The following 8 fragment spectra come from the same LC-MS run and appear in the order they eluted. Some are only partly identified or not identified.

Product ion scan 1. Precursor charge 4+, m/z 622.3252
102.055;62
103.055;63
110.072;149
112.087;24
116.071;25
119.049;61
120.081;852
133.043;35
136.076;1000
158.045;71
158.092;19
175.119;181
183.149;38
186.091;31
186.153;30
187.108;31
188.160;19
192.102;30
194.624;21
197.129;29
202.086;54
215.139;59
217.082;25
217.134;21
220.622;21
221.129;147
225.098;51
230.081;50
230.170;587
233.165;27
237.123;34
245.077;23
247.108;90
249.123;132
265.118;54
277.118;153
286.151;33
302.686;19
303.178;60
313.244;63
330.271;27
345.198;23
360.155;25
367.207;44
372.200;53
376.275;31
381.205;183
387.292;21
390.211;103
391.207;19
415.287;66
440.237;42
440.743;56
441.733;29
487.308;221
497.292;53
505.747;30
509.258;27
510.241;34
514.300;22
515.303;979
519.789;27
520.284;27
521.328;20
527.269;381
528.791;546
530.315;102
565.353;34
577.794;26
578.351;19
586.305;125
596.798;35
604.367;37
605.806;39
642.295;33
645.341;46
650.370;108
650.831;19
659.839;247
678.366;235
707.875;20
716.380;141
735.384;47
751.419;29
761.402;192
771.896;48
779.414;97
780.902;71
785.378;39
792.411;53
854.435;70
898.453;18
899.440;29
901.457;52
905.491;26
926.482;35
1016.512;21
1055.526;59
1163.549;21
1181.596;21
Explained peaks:
y1 175.119
y2 303.178
y3 440.237
y3++ 220.622
y4 527.269
y5 642.295
y7++ 528.791
y8++ 586.305
y8+++ 391.207
y9++ 659.839
y10++ 716.380
y11++ 780.902
y12++ 854.435
b2 515.303
b3 678.366
b4 779.414
b4++ 390.211
b5 926.482
b6 1055.526
y1-NH3 158.092
y2-NH3 286.151
y4-H2O 509.258
y4-NH3 510.241
y7-H2O++ 519.789
y8-NH3++ 577.794
y9-H2O++ 650.831
y10-NH3++ 707.875
y11-H2O++ 771.896
b2-H2O 497.292
b4-H2O 761.402
b4-H2O++ 381.205
a2 487.308
a3 650.370
a4 751.419
int. TF-CO 221.129
int. SH 225.098
int. YT-CO 237.123
int. YT-H2O 247.108
int. TF 249.123
int. YT 265.118
int. FE 277.118
int. GK[+229.1629]-CO 387.292
int. GK[+229.1629] 415.287
int. DGK[+229.1629] 530.315
int. DGK[+229.1629]D 645.341
immonium E 102.055
immonium H 110.072
immonium R-NH3 112.087
immonium F 120.081
immonium Y 136.076
whole tag 230.170
Likeliest peptide: [+229.1629]-GK[+100.0160]YTFEIFDGK[+229.1629]DSHQR (highly likely, 90%)
Mods: a TMT 6/10/11-plex tag on the N-terminus, succinylation on K2 and a TMT 6/10/11-plex tag on K11 | Precursor mass error: +3.0 ppm | Source protein: Myomesin 2 (Myom2, Q14BI5)

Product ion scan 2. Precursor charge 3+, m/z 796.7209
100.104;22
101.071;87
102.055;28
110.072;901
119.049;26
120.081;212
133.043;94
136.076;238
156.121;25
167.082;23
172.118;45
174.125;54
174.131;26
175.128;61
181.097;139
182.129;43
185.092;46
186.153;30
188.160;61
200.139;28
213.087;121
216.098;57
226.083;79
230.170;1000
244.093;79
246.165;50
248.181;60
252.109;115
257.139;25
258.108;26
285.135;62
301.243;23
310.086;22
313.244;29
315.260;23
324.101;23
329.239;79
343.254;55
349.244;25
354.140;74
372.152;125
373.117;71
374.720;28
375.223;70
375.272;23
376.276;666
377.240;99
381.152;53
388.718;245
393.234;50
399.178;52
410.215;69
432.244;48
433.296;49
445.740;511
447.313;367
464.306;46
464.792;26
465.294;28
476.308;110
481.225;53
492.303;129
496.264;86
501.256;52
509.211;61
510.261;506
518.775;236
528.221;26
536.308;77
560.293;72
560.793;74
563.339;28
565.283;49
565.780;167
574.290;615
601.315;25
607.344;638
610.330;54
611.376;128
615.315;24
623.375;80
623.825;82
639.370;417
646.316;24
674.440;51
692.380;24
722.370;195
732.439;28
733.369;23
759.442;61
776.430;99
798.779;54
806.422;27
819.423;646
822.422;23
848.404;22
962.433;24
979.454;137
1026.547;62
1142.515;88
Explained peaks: -
Likeliest peptide: unknown

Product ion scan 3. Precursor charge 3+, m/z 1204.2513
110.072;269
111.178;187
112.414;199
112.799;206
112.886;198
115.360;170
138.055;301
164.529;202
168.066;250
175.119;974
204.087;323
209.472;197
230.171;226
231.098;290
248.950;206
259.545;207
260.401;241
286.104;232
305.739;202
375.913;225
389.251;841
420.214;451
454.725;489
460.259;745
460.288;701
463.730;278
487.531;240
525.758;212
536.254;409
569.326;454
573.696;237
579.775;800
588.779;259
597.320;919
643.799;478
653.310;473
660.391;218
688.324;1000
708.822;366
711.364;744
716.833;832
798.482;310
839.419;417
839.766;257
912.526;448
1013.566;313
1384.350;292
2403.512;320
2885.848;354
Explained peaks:
y1 175.119
y3 389.251
y4 460.288
y7 798.482
y9 912.526
y10 1013.566
b2 460.259
b3 597.320
b4 711.364
b5 839.419
b5++ 420.214
b6++ 463.730
b8++ 588.779
b10++ 688.324
b11++ 716.833
b6-H2O++ 454.725
b7-H2O++ 536.254
b8-H2O++ 579.775
b9-H2O++ 643.799
a3 569.326
int. TE 231.098
immonium H 110.072
whole tag 230.171
Likeliest peptide: [+229.1629]-TEHNQSYSQAGVTETEWTSGSSTGGPLQALTR isolated at M+1 (highly likely, 90%)
Mods: a TMT 6/10/11-plex tag on the N-terminus | Source protein: Lamina-associated polypeptide 2, isoforms beta/delta/epsilon/gamma (Tmpo, Q61029)

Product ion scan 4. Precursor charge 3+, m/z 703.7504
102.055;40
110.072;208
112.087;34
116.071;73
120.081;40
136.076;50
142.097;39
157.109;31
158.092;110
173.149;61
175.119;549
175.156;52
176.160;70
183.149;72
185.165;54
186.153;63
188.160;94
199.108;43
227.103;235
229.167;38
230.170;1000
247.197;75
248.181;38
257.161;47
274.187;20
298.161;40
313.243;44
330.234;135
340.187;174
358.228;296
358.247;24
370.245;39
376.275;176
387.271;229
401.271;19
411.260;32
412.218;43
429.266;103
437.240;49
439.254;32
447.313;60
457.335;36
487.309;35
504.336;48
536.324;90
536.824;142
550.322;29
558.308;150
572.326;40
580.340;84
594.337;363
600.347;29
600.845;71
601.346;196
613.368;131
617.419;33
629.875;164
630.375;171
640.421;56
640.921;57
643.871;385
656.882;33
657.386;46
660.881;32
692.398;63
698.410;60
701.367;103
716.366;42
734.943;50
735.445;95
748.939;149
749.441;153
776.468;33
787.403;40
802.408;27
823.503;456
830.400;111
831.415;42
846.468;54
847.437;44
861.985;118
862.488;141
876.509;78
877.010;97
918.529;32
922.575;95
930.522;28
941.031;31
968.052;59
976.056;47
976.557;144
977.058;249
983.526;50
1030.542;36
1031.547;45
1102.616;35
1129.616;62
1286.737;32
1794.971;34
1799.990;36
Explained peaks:
y1 175.119
y2 274.187
y3 387.271
y5 613.368
y7 823.503
y8 922.575
y9++ 640.421
y11++ 776.468
y13++ 876.509
b1 358.228
b2 429.266
b3 558.308
b4 701.367
b6++ 594.337
b7 1286.737
b7++ 643.871
b8++ 692.398
b9++ 748.939
b11++ 861.985
b12++ 918.529
y1-H2O 157.109
y1-NH3 158.092
y2-NH3 257.161
y3-NH3 370.245
a1 330.234
a2 401.271
int. LPE 340.187
int. PLPE 437.240
int. PELV 439.254
int. PLPEL 550.322
immonium E 102.055
immonium R-NH3 112.087
whole tag 230.170
y9++ isotope 640.921
b9++ isotope 749.441
b11++ isotope 862.488
y13++ isotope 877.010
Likeliest peptide: [+229.1629]-QAEE[+14.0157]EK[+229.1629]VPLPELVR (more likely than not, 80%)

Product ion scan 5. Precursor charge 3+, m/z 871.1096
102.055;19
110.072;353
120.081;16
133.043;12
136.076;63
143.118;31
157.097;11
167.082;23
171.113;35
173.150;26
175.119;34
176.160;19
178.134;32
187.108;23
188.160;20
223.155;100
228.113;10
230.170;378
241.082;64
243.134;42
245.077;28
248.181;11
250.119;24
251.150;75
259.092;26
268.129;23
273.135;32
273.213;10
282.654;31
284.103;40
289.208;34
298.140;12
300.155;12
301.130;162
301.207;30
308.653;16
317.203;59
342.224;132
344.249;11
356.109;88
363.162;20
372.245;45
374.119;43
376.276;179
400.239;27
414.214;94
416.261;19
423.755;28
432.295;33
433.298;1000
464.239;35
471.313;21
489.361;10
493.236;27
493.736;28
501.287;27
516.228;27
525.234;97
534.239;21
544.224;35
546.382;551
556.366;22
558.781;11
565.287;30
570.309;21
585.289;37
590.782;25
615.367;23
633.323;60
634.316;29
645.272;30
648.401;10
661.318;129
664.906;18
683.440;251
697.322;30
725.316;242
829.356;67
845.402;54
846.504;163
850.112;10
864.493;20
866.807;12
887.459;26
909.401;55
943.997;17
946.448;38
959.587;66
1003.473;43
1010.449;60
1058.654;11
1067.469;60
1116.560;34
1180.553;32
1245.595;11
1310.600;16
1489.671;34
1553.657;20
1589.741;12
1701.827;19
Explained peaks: -
Likeliest peptide: no peptide assigned

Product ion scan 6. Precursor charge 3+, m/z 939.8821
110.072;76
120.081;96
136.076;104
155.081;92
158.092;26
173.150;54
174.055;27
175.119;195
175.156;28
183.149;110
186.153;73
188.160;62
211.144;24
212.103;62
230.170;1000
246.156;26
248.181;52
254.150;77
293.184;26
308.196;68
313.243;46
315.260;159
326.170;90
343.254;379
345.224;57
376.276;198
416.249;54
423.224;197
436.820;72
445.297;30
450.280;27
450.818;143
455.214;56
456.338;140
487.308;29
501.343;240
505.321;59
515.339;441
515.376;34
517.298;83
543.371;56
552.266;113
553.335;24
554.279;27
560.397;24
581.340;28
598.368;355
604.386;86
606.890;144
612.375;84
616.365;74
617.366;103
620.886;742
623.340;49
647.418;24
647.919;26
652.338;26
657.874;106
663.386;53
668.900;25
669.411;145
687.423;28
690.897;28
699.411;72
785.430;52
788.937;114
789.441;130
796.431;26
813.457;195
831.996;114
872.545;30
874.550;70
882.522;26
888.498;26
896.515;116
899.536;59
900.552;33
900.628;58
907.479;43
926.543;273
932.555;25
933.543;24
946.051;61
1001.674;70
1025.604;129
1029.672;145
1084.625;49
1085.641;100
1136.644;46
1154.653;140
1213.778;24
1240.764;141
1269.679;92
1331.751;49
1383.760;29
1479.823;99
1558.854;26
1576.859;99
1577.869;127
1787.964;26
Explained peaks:
y1 175.119
y2 246.156
y3 345.224
y6 598.368
y7 699.411
y8 813.457
y9 926.543
y10 1025.604
y11 1154.653
y12 1269.679
y14 1479.823
y15 1576.859
y15++ 788.937
y17 1787.964
b1 343.254
b2 456.338
b3 543.371
b4 900.628
b4++ 450.818
b5 1029.672
b5++ 515.339
b7 1240.764
b7++ 620.886
b8++ 669.411
b11++ 831.996
b12++ 896.515
b13++ 946.051
y1-NH3 158.092
y6-NH3 581.340
y8-NH3 796.431
y11-H2O 1136.644
y15-H2O 1558.854
b7-NH3++ 612.375
a1 315.260
a3 515.376
a5 1001.674
prec-H2O+++ 933.543
int. PG 155.081
int. PI-CO 183.149
int. PI 211.144
int. PN 212.103
int. PGV 254.150
int. PPI 308.196
int. PID 326.170
int. PPID 423.224
int. SK[+229.1629] 445.297
int. PIDE 455.214
int. K[+229.1629]E 487.308
int. PPIDE 552.266
int. PIDEV 554.279
int. LSK[+229.1629]E 687.423
whole tag 230.170
y15++ isotope 789.441
y15 isotope 1577.869
Likeliest peptide: [+229.1629]-LLSK[+229.1629]EPNPPIDEVINTPGVVAR isolated at M+1 (almost certain, 99%)
Mods: a TMT 6/10/11-plex tag on the N-terminus and a TMT 6/10/11-plex tag on K4 | Source protein: Importin subunit alpha-5 (Kpna1, Q60960)

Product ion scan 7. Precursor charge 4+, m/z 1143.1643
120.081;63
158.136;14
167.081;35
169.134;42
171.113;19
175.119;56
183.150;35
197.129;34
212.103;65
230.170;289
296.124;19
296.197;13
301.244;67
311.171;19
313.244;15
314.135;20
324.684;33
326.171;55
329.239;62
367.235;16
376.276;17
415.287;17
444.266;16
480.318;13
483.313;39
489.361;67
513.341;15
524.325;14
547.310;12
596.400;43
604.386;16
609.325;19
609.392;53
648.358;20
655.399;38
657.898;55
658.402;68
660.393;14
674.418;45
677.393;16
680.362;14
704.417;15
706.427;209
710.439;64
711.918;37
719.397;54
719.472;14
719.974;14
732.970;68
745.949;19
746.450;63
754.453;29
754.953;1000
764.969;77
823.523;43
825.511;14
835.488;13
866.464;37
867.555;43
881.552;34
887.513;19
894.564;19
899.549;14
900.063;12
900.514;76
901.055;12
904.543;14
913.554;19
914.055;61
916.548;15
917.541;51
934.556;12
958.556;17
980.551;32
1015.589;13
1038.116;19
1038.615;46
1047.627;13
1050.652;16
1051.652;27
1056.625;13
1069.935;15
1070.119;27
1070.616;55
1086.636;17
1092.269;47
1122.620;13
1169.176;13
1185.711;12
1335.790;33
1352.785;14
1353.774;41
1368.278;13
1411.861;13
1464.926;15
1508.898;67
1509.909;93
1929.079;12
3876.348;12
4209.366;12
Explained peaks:
y1 175.119
y6 674.418
y8 900.514
y10++ 657.898
y11 1411.861
y11++ 706.427
y12 1508.898
y12++ 754.953
y15++ 917.541
b1 329.239
b3 547.310
b4 660.393
b6 887.513
b7 958.556
b8 1015.589
b11++ 764.969
b14++ 913.554
b17++ 1070.119
y12-H2O++ 745.949
y12-NH3++ 746.450
b3-CH4SO 483.313
b4-CH4SO 596.400
b5-CH4SO 710.439
b6-CH4SO 823.523
b7-CH4SO 894.564
b9-CH4SO 1050.652
b11-CH4SO 1464.926
b14-H2O++ 904.543
a1 301.244
int. PV-CO 169.134
int. VA 171.113
int. PV 197.129
int. PSE-H2O 296.124
int. PVV 296.197
int. PSE 314.135
int. EPV 326.171
int. PVVA 367.235
int. GK[+229.1629] 415.287
int. PVVAL 480.318
int. PSEPVV 609.325
int. PPGK[+229.1629] 609.392
int. PPGK[+229.1629]PE 835.488
whole tag 230.170
y10++ isotope 658.402
b14++ isotope 914.055
b9-CH4SO isotope 1051.652
b17++ isotope 1070.616
y12 isotope 1509.909
Likeliest peptide: [+229.1629]-VM[+15.9949]AINLAGVGK[+229.1629]PSLPSEPVVALDPIDPPGK[+229.1629]PEVISVTR isolated at M+3 (highly likely, 90%)
Mods: a TMT 6/10/11-plex tag on the N-terminus, oxidation on M2, a TMT 6/10/11-plex tag on K11 and a TMT 6/10/11-plex tag on K30 | Source protein: Titin (Ttn, A2ASS6)

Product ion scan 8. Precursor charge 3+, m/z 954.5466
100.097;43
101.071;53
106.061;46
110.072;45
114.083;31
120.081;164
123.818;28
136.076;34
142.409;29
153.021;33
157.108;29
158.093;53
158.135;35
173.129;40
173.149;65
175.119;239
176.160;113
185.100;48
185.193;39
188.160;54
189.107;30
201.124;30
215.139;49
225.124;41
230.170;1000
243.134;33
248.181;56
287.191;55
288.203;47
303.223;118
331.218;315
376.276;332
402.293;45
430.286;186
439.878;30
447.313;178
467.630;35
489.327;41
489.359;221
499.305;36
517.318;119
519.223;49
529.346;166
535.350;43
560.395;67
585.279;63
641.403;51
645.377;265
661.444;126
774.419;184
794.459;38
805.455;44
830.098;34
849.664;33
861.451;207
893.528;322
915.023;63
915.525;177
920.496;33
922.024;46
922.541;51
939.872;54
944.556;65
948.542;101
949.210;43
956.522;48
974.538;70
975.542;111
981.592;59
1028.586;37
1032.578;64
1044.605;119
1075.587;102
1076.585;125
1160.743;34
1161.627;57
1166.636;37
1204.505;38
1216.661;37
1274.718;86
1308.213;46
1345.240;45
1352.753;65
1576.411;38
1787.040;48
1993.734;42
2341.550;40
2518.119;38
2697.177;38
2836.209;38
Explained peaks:
y1 175.119
y2 288.203
y4 529.346
y6 805.455
y8 1032.578
y9 1161.627
y10 1274.718
y13++ 893.528
b1 331.218
b2 430.286
b3 517.318
b4 645.377
b5 774.419
b6 861.451
b7 974.538
b8 1075.587
b13++ 915.023
b15++ 1028.586
b17++ 1166.636
y1-H2O 157.108
y1-NH3 158.093
b3-H2O 499.305
b7-H2O 956.522
a1 303.223
a2 402.293
a3 489.327
prec-NH3+++ 948.542
int. SL-CO 173.129
int. SL 201.124
int. LT 215.139
int. LE-H2O 225.124
int. LE 243.134
int. NFEQ 519.223
immonium Q 101.071
immonium F 120.081
whole tag 230.170
b13++ isotope 915.525
b7 isotope 975.542
b8 isotope 1076.585
Likeliest peptide: [+229.1629]-TVSQESLTPGK[+229.1629]LEINFEQLLR isolated at M+1 (almost certain, 99%)
Mods: a TMT 6/10/11-plex tag on the N-terminus and a TMT 6/10/11-plex tag on K11 | Source protein: Nexilin (Nexn, Q7TPW1)

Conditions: Sample organism: Mus musculus. Recorded for this sample: strain: C57BL/6 background; material: tibialis anterior muscle; health: mixed: healthy and Duchenne muscular dystrophy models; multiplexed genotypes: wild type, mdx, mdx52 (3 mice each); fraction: IEF fraction 66. Digested with trypsin. Tandem mass spectra were obtained on Q Exactive by means of HCD fragmentation.